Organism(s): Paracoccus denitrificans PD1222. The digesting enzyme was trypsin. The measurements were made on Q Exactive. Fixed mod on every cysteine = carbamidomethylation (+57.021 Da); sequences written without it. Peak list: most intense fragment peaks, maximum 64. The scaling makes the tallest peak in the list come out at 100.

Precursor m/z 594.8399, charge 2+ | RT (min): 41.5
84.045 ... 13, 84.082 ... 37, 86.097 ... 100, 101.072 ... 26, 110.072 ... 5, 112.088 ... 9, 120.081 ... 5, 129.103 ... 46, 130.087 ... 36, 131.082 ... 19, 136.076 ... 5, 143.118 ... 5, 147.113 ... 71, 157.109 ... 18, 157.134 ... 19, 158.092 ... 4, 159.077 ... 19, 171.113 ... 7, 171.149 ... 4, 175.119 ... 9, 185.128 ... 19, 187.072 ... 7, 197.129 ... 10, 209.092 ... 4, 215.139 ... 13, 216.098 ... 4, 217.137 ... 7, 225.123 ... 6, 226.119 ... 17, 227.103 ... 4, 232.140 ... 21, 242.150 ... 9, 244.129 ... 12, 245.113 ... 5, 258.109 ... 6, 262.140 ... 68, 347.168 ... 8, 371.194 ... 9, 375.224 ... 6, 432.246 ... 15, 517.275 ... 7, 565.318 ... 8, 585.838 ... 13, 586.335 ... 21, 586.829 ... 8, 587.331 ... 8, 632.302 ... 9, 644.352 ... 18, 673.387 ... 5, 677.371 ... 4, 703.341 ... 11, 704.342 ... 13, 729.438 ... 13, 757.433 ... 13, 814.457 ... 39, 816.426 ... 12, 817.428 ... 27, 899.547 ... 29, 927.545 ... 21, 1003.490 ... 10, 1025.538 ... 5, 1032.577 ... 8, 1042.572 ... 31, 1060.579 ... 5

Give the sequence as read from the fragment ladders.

Neutral precursor mass: 1187.665 Da, from m/z 594.8399 at charge 2+.

Beginning at water plus a proton (19.018), read the y ions from the C-terminus:
y1 147.113: +128.095 = K
y2 262.140: +115.027 = D
y3 375.224: +113.084 = L/I
y4 432.246: +57.022 = G
y 673.387: +241.141 = tentatively L/I + Q, order unknown
y 1032.577: +359.190 = residues not identified by this step
Delta (MH+ - last y): 156.10 = R

b series read N-terminus first; origin at a proton (1.007):
b 587.331: +586.324 = residues not identified by this step
b 644.352: +57.021 = G
b 757.433: +113.081 = L/I
b 814.457: +57.024 = G
b 927.545: +113.088 = L/I
b 1042.572: +115.027 = D
Mass difference, last b ion to MH+ minus H2O: 128.09 = K

Between the cleavages of b 587.331 and y 673.387, by the precursor mass: 71.04 = A

The steps fix R{359.190}AGLGLDK, where a mass stands for residues that they leave open. Each L may be isoleucine.

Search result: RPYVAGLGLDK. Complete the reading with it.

359.190 = PYV (calculated 359.185)
Total: 1187.666 Da calculated, 1187.665 Da from the precursor.

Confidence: 99%
Peak assignments: 147.113 y1, 262.140 y2, 375.224 y3, 432.246 y4, 673.387 y7, 1032.577 y10, 587.331 b5, 644.352 b6, 757.433 b7, 814.457 b8, 927.545 b9, 1042.572 b10, 129.103 y1-H2O, 130.087 y1-NH3, 244.129 y2-H2O, 245.113 y2-NH3, 1025.538 b10-NH3, 729.438 a7, 899.547 a9, 585.838 precursor-H2O 2+, 143.118 internal VA-CO, 171.113 internal VA, 242.150 internal AGL, 84.082 immonium K-NH3, 86.097 immonium L/I, 112.088 immonium R-NH3, 136.076 immonium Y